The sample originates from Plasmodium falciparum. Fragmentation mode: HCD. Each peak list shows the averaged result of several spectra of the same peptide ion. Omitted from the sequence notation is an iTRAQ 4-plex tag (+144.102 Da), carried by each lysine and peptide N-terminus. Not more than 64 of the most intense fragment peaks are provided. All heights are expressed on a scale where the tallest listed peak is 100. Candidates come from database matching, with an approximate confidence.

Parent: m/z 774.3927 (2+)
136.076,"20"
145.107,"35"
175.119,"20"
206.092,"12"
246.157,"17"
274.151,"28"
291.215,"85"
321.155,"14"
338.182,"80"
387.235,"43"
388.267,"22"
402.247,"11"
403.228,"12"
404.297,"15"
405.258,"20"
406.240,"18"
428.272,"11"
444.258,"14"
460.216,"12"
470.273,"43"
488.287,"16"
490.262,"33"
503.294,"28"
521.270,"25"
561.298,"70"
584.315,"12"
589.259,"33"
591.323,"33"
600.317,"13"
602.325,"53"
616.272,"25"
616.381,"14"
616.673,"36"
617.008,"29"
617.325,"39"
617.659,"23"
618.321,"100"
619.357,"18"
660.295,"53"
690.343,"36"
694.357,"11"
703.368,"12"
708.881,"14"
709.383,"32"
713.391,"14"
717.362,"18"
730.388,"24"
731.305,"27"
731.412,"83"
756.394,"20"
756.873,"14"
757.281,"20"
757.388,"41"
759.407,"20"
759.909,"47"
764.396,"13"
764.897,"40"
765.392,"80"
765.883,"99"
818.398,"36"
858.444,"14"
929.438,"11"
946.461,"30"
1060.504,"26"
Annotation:
765.883,precursor-17(2+)
765.392,precursor-18(2+)
561.298,y5
602.325,b4
470.273,b3-18
387.235,b2
818.398,y7
690.343,y6
145.107,intact tag
490.262,y4
946.461,y8
274.151,b1
1060.504,y9
730.388,b5
175.119,y1
246.157,a1
488.287,b3
858.444,b6
584.315,b4-18
403.228,y3
929.438,y8-17
Best match: ELTNQQEASVER [0.99]
Mods: only the fixed ones; Elemental formula: C60[13C]3H106N19[15N]O25; Calculated monoisotopic mass: 1546.7709 Da; Intensity explained: 37%; Cleavages seen: 10 of 11; Order not shown by the fragments: V10-E11